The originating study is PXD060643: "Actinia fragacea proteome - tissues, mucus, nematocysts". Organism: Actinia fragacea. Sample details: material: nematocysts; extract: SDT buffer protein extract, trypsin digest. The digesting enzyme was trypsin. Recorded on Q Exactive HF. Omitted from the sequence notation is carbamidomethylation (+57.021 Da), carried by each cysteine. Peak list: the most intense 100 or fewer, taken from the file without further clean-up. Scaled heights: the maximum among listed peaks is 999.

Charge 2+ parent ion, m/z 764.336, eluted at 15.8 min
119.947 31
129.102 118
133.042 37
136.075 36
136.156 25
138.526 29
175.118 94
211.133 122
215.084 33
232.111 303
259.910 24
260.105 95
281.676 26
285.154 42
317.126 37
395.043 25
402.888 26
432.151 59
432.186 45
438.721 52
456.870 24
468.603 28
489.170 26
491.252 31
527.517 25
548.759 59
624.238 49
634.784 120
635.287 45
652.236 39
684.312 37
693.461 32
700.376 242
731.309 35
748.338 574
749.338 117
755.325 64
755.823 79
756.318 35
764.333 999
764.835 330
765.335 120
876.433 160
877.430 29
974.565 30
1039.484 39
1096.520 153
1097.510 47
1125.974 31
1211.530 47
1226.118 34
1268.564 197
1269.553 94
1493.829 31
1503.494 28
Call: CVGDGYKPCGSTAR
Confidence: 0.99
Modified residues: only the fixed ones | Elemental formula: C61H98N20O22S2 | Backbone bonds with an ion: 9 of 13 | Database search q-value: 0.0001 | Precursor neutral mass: 1526.657 Da | Stretches of unproven order: P8-C9, G10-A13
Annotated peaks:
y1	175.12
y5	491.25
y7	748.34
y8	876.43
y8^2	438.72
y9	1039.48
y10	1096.52
y10^2	548.76
y11	1211.53
y12	1268.56
y12^2	634.78
y13^2	684.31
b2	260.11
b3	317.13
b4	432.15
b5	489.17
b6	652.24
y7-17	731.31
a1	133.04
a2	232.11
a6	624.24
p-18^2	755.33
p-17^2	755.82
p^2	764.33
imm. Y	136.08
y12^2 M+1	635.29
y7 M+1	749.34
p-17^2 M+1	756.32
p^2 M+1	764.84
p^2 M+2	765.34
y8 M+1	877.43